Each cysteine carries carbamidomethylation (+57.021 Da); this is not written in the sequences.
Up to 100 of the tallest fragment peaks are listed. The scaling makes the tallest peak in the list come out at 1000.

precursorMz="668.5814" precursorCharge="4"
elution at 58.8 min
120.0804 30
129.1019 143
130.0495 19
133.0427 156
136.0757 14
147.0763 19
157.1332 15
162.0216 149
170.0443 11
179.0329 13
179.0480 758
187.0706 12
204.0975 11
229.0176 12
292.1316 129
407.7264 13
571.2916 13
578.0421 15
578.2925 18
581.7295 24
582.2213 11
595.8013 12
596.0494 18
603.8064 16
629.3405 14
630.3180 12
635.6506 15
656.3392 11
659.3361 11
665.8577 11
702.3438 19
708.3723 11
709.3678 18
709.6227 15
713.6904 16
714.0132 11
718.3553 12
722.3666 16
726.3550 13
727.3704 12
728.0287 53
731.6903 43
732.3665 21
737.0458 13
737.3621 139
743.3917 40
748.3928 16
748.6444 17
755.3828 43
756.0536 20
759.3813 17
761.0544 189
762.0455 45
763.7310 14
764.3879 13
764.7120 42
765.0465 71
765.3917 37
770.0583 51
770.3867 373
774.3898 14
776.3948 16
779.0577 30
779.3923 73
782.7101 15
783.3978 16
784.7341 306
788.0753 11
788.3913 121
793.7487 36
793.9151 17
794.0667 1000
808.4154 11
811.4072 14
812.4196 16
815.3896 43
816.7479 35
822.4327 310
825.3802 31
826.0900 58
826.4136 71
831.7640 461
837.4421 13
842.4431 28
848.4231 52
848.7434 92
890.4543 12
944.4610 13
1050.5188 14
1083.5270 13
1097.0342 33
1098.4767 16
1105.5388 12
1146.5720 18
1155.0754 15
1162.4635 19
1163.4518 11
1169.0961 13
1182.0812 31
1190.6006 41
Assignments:
- 120.08: imm F
- 133.04: imm C(cam)
- 179.05: y1
- 187.07: internal-GE
- 292.13: y2
- 595.80: y11-H2O(2+)
- 603.81: b9(2+)
- 635.65: b15(3+)
- 713.69: b17(3+)
- 732.37: b11(2+)
- 737.36: b18(3+)
- 762.05: y19(3+)
- 770.39: b19(3+)
- 794.07: b20(3+)
- 811.41: y14(2+)
- 815.39: y20(3+)
- 825.38: b13(2+)
- 831.76: b21(3+)
- 848.42: y21(3+)
- 944.46: b15-NH3(2+)
- 1050.52: b8
- 1097.03: b18-NH3(2+)
- 1105.54: b18(2+)
- 1146.57: b19-NH3(2+)
- 1155.08: b19(2+)
- 1182.08: b20-NH3(2+)
- 1190.60: b20(2+)
Proposed peptide: KVCREFTEREQGEVRFSAVALC
Conf.: 99%
PTMs: only the fixed ones; Precursor error: -1.6 ppm; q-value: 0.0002; Protein's organism: Homo sapiens; Observed mass: 2670.296 Da; Order not fixed by the main ion series: R4-E8, E10-Q11, G12-E13, V14-R15, F16-S17

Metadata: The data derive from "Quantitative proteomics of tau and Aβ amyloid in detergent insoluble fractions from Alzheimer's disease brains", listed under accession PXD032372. organism=Homo sapiens. Experimental condition: material: frontal cortex; clinical group: Alzheimer's disease. Cleaved with Lys-N. Note that the data were acquired on Orbitrap Eclipse with HCD fragmentation.